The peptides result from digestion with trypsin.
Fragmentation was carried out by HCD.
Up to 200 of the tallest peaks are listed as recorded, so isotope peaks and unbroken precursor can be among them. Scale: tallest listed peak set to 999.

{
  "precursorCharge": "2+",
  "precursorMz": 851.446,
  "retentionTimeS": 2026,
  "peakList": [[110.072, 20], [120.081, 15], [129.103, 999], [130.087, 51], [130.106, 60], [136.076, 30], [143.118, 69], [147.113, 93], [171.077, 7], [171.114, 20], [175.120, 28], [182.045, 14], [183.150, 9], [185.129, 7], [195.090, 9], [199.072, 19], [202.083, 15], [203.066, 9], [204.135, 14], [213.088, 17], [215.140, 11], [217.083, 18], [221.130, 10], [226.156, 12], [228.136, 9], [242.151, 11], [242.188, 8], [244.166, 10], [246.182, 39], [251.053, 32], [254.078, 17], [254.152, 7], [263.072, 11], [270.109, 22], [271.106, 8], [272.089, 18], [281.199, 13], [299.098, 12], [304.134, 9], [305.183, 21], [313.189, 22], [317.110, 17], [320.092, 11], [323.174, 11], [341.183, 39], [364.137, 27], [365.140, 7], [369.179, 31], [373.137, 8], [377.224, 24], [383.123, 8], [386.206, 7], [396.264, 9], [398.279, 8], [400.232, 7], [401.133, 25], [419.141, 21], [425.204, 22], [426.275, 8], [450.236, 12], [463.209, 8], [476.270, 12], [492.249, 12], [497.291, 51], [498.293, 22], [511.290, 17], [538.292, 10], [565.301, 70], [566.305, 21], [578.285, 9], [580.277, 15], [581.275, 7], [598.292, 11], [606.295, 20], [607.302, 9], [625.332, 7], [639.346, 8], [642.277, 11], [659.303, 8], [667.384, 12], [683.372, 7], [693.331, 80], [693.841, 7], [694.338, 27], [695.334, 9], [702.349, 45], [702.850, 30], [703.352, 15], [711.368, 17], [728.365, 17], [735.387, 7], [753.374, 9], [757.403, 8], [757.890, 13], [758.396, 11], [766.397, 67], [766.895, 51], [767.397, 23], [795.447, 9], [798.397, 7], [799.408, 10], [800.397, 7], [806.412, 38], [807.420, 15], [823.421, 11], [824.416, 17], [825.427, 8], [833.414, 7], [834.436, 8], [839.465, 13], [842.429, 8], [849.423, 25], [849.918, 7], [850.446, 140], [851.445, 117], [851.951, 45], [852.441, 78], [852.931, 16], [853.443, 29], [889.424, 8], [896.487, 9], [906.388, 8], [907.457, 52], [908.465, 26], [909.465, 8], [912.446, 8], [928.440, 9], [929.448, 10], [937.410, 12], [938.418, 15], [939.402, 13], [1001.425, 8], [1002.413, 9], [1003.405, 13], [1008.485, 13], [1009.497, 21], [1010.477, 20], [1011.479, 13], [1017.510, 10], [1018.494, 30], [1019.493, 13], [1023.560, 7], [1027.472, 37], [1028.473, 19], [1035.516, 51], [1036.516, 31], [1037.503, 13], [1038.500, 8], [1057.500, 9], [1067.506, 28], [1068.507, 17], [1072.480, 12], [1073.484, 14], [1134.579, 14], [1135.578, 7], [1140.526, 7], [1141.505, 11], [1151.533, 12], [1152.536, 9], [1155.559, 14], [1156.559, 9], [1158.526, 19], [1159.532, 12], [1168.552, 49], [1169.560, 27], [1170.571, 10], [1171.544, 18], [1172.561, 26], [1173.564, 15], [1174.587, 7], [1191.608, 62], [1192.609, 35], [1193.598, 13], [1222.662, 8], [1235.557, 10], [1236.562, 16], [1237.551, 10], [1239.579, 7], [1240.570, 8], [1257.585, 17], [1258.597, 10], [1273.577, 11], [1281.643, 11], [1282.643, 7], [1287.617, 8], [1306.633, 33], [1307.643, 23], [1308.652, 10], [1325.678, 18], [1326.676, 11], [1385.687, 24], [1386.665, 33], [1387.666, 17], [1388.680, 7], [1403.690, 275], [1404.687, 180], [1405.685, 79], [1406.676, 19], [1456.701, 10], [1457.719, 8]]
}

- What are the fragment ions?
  {"147.113": "y1", "246.182": "y2", "377.224": "y3", "492.249": "y4", "606.295": "y5", "693.331": "y6", "806.412": "y7", "907.457": "y8", "1035.516": "y9", "1134.579": "y10", "1191.608": "y11", "1306.633": "y12", "1403.690": "y13", "702.349": "y13²⁺", "766.397": "y14²⁺", "171.114": "b2", "396.264": "b4", "511.290": "b5", "667.384": "b7", "795.447": "b8", "896.487": "b9", "1325.678": "b13", "129.103": "y1-H2O", "130.087": "y1-NH3", "1017.510": "y9-H2O", "1018.494": "y9-NH3", "1174.587": "y11-NH3", "1385.687": "y13-H2O", "1386.665": "y13-NH3", "757.890": "y14-NH3²⁺", "281.199": "b3-H2O", "143.118": "a2", "851.445": "precursor²⁺", "270.109": "int. PDG", "299.098": "int. SND-H2O", "317.110": "int. SND", "341.183": "int. KPD", "369.179": "int. PDGV", "386.206": "int. GVQT", "130.106": "y1-H2O M+1", "607.302": "y5 M+1", "694.338": "y6 M+1", "702.850": "y13²⁺ M+1", "703.352": "y13²⁺ M+2", "758.396": "y14-NH3²⁺ M+1", "766.895": "y14²⁺ M+1", "767.397": "y14²⁺ M+2", "807.420": "y7 M+1", "851.951": "precursor²⁺ M+1", "908.465": "y8 M+1", "909.465": "y8 M+2", "1019.493": "y9-NH3 M+1", "1036.516": "y9 M+1", "1135.578": "y10 M+1", "1192.609": "y11 M+1", "1307.643": "y12 M+1", "1308.652": "y12 M+2", "1326.676": "b13 M+1", "1387.666": "y13-NH3 M+1", "1388.680": "y13-NH3 M+2", "1404.687": "y13 M+1", "1405.685": "y13 M+2"}

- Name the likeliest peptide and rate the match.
  GIKPDGVQTLSNDMVK 0.99

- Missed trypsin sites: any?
  Missed cleavages: none.